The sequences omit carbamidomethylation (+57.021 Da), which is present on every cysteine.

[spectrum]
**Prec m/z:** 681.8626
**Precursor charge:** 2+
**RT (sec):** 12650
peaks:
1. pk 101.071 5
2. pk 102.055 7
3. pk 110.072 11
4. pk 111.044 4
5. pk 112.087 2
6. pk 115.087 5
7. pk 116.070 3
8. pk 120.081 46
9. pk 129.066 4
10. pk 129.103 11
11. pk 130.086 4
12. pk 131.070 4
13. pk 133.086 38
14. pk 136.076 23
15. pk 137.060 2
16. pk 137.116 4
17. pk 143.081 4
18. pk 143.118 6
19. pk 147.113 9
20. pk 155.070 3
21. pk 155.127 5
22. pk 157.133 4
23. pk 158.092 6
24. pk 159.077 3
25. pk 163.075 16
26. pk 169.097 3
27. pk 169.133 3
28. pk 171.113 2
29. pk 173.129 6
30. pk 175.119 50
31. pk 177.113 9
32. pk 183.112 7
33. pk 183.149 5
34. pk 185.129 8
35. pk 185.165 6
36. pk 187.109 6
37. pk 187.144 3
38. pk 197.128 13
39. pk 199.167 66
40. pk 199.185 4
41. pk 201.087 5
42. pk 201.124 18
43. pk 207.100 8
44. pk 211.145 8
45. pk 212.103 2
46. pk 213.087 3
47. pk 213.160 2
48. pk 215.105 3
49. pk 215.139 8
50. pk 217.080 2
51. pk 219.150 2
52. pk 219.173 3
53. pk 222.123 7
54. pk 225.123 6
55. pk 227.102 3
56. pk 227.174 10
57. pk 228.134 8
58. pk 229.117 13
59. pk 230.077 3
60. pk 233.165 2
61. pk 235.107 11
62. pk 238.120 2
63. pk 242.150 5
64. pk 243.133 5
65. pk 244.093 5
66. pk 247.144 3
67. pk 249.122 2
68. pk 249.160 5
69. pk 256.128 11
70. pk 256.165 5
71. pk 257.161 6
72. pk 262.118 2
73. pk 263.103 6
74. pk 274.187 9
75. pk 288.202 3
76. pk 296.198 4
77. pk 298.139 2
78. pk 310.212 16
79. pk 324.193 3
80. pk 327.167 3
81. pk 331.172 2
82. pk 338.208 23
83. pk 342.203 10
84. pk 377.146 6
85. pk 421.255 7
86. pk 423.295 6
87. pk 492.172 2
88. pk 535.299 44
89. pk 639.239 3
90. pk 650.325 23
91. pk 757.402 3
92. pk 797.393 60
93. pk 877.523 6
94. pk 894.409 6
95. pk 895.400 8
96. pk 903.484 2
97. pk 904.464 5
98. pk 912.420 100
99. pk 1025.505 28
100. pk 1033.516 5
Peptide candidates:
* [-17.0265]-QLIIDFDNFVR	99%
Mods: cyclisation to pyroglutamate on the N-terminus; Chemical formula: C64H95N15O18; Calculated mass: 1361.6980 Da; Cleavages seen: 9 of 10; Source protein: Calpain-2 catalytic subunit (CAPN2, P17655); Organism: Homo sapiens; Neutral mass: 1361.711 Da
Peak assignments: 101.071 = Imm-Q; 112.087 = Imm-R-NH3; 120.081 = Imm-F; 158.092 = y1-NH3; 175.119 = y1; 197.128 = a2; 201.124 = internal-ID-CO; 219.150 = internal-FV-CO; 225.123 = b2; 227.174 = internal-LI; 229.117 = internal-ID; 230.077 = internal-DN; 235.107 = internal-DF-CO; 247.144 = internal-FV; 257.161 = y2-NH3; 262.118 = internal-NF; 263.103 = internal-DF; 274.187 = y2; 310.212 = a3; 338.208 = b3; 342.203 = internal-IID; 377.146 = internal-FDN; 421.255 = y3; 492.172 = internal-DFDN; 535.299 = y4; 650.325 = y5; 797.393 = y6; 894.409 = y7-H2O; 895.400 = y7-NH3; 912.420 = y7; 1025.505 = y8

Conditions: Taxonomy: Homo sapiens. Sample details: material: breast tumour tissue (FFPE) spiked with super-SILAC mix. For these spectra the fragmentation method was HCD.